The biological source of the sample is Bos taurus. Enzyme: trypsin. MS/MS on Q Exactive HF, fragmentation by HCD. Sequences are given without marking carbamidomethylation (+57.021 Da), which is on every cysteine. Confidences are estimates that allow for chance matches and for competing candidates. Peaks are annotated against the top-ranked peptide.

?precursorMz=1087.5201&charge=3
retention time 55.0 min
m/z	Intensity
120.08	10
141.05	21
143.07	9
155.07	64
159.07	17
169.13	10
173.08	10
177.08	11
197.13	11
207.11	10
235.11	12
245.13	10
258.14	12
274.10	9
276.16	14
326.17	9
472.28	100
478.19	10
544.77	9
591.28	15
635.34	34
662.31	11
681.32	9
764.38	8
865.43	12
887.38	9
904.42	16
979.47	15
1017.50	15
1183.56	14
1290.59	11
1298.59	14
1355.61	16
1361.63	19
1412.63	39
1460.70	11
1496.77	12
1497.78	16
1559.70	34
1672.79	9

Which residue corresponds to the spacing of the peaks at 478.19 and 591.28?
Gap of 113.09 observed, consistent with residue mass 113.08 for leucine or isoleucine (L/I).

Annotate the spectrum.
y2 +EK = 276.16, y4 +PV = 472.28, y5 +Y = 635.34, y6 +E = 764.38, y7 +T = 865.43, y8 +N = 979.47, y10 +GF = 1183.56, y11 +N[Deamidated] = 1298.59, y12 +G = 1355.61, y13 +G = 1412.63, y14 +F = 1559.70, y15 +I = 1672.79, b2 +AY = 235.11, b5 +AGD = 478.19, b6 +I = 591.28, b7 +A = 662.31, b9 +NQ = 904.42, b10 +L = 1017.50, b13 +ASD = 1290.59, b14 +A = 1361.63, b15 +V = 1460.70, y2-H2O = 258.14, b9-NH3 = 887.38, a2 = 207.11, int. PV-CO = 169.13, int. PV = 197.13, int. ASD = 274.10, int. PVE = 326.17, immonium F = 120.08

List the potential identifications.
AYAGDIANQLASDAVQIFGGN[Deamidated]GFNTEYPVEK
Probability correct: 99%